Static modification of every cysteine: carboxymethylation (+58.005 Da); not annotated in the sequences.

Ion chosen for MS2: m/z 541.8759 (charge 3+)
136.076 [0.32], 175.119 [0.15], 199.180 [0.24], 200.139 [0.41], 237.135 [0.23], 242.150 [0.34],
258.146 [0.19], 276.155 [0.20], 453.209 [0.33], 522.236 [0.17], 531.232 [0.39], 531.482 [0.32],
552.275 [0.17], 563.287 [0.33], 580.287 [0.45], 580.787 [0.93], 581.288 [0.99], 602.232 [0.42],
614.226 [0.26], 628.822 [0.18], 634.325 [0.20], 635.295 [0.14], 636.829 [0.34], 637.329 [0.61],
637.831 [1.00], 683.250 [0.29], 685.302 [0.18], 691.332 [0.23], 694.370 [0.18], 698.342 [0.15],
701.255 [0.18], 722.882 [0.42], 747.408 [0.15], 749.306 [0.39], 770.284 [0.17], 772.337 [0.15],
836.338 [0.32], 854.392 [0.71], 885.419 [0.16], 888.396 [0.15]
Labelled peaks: 602.232 -> y4; 749.306 -> y5 +F; 836.338 -> y6 +S; 237.135 -> b2 +HV; 453.209 -> b4 +TD; 614.226 -> b5 +C; 701.255 -> b6 +S; 685.302 -> y5-64; 772.337 -> y6-64; 683.250 -> b6-18; 770.284 -> b7-18
Possible sequences:
1. HVTDCSSSFCM[+15.9949]FK (near certain)
Modified residues: oxidation on M11 | Chemical formula: C67H98N16O25S3 | Calculated monoisotopic mass: 1622.6051 Da | Matched intensity: 22% | Measured neutral mass: 1622.606 Da

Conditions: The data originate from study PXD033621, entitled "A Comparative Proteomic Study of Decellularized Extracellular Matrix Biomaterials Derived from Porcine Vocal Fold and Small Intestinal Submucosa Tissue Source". Sample organism: Sus scrofa. Experimental condition: material: vocal fold; treatment: native (not decellularized). Digestion was done with trypsin. For these measurements the instrument was Orbitrap Fusion.